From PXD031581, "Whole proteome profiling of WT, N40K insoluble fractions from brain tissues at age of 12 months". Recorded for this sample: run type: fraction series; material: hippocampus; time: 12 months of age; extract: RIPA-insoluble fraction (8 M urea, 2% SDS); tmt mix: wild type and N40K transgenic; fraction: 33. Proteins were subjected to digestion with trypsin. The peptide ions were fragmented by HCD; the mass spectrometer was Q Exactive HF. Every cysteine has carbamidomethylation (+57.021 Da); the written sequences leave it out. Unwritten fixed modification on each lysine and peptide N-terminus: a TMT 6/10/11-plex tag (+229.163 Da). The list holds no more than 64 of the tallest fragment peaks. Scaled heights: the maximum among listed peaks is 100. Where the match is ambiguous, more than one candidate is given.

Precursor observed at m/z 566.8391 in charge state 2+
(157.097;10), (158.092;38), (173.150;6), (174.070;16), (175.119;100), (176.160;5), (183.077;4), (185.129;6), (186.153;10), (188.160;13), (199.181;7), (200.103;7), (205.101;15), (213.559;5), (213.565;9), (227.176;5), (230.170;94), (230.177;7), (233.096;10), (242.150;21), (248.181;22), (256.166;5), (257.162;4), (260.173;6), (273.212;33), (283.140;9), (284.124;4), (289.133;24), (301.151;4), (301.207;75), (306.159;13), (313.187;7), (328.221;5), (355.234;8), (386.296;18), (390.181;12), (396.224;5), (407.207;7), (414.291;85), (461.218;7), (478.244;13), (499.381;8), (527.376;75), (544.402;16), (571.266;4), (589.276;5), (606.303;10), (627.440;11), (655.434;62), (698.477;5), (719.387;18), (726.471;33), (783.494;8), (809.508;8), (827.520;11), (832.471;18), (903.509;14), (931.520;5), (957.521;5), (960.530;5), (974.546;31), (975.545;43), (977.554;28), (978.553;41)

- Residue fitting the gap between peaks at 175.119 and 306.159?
  gap=131.040; residue=methionine (M); residue mass=131.040

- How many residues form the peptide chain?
  Length: 8 residues.

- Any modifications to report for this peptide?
  No modification to report.

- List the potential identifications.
  1. AILQATMR | 99%

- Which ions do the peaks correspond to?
  158.092 y1-17, 175.119 y1, 199.181 int. IL-28, 200.103 int. QA, 205.101 int. TM-28, 227.176 int. IL, 230.170 intact tag, 233.096 int. TM, 242.150 int. LQ, 273.212 a1, 283.140 int. QAT-18, 289.133 y2-17, 301.151 int. QAT, 301.207 b1, 306.159 y2, 313.187 int. LQA, 355.234 int. ILQ, 386.296 a2, 390.181 y3-17, 407.207 y3, 414.291 b2, 461.218 y4-17, 478.244 y4, 499.381 a3, 527.376 b3, 589.276 y5-17, 606.303 y5, 627.440 a4, 655.434 b4, 698.477 a5, 719.387 y6, 726.471 b5, 809.508 b6-18, 827.520 b6, 832.471 y7